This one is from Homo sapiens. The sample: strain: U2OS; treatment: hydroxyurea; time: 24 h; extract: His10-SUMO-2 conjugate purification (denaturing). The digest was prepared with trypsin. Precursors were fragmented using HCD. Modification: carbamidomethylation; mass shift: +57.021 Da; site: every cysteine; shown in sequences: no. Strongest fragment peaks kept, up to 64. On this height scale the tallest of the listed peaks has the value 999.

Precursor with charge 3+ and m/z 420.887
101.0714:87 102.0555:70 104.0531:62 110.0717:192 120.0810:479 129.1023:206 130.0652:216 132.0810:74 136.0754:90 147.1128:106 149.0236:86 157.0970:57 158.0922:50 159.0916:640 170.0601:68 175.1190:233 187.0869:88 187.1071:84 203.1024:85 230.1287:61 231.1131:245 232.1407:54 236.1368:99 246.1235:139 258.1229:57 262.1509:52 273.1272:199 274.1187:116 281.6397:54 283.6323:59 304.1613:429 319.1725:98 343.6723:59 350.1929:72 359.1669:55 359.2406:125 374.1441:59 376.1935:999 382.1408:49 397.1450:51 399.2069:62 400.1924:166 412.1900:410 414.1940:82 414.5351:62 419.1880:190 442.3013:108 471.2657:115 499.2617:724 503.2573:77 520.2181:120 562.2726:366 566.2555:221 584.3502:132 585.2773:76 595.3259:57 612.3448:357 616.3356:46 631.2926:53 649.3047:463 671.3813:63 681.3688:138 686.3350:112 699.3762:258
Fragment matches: {"175.1190": "y1", "232.1407": "y2", "319.1725": "y3", "376.1935": "y4", "562.2726": "y5", "281.6397": "y5(2+)", "649.3047": "y6", "400.1924": "b3", "499.2617": "b4", "612.3448": "b5", "699.3762": "b6", "350.1929": "b6(2+)", "158.0922": "y1-NH3", "359.1669": "y4-NH3", "273.1272": "y5-NH3(2+)", "631.2926": "y6-H2O", "681.3688": "b6-H2O", "471.2657": "a4", "584.3502": "a5", "671.3813": "a6", "246.1235": "int(SW-CO)", "274.1187": "int(SW)", "102.0555": "Imm-E", "159.0916": "Imm-W"}
First choice: NREVISWGSGR
Chance of being right: 0.99
Other possibilities: none
Modified residues: none
Chemical formula: C53H85N19O17
Explained intensity: 53%
Cleavages seen: 8 of 10
Taxon: Homo sapiens